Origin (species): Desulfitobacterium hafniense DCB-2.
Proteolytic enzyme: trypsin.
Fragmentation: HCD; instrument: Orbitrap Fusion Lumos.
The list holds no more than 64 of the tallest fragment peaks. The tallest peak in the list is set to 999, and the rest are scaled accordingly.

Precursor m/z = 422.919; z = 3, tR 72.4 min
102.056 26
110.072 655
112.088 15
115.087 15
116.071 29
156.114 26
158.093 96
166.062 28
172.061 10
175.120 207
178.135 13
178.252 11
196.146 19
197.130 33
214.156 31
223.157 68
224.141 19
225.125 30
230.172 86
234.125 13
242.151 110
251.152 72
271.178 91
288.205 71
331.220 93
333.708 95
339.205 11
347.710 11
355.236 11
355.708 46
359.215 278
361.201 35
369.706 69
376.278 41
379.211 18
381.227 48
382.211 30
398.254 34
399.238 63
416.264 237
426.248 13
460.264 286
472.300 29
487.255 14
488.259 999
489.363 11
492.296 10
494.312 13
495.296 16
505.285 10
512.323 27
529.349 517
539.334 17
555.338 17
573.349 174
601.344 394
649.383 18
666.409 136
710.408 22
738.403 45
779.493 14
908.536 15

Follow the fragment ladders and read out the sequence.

Precursor: m/z 422.919; charge: 3+; neutral mass: 1265.735 Da.

y series read C-terminus first; origin at water plus a proton (19.018):
y1 175.120: +156.102 = R
y2 288.205: +113.085 = L/I
y3 416.264: +128.059 = Q
y4 529.349: +113.085 = L/I
y5 666.409: +137.060 = H
y6 779.493: +113.084 = L/I
y7 908.536: +129.043 = E
Going from the last y ion to the whole peptide (MH+): 358.21 = E with the terminal +229.16

b ions: N-terminus first, starting mass one proton (1.007):
b1 359.215: +358.208 = E with the terminal +229.16
b2 488.259: +129.044 = E
b3 601.344: +113.085 = L/I
b4 738.403: +137.059 = H

matched_peptide = [TMT6plex]-EEIHLQLR; calculated_mass = 1265.729 Da. The steps do not tell L from I, so the letters chosen there are not shown by the ladders.

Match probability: 0.99
Assignments: 175.12: y_1 +R, 288.21: y_2 +L, 416.26: y_3 +Q, 529.35: y_4 +L, 666.41: y_5 +H, 333.71: y_5(2+), 779.49: y_6 +I, 908.54: y_7 +E, 359.22: b_1 +[TMT6plex]-E, 488.26: b_2 +E, 601.34: b_3 +I, 738.40: b_4 +H, 369.71: b_4(2+), 426.25: b_5(2+) +L, 158.09: y_1-17, 271.18: y_2-17, 398.25: y_3-18, 399.24: y_3-17, 512.32: y_4-17, 649.38: y_5-17, 331.22: a_1, 460.26: a_2, 573.35: a_3, 710.41: a_4, 214.16: internal LQ-28, 223.16: internal IH-28, 242.15: internal LQ, 251.15: internal IH, 355.24: internal LQL, 379.21: internal HLQ, 492.30: internal IHLQ, 102.06: imm E, 110.07: imm H, 112.09: imm R-17, 230.17: intact tag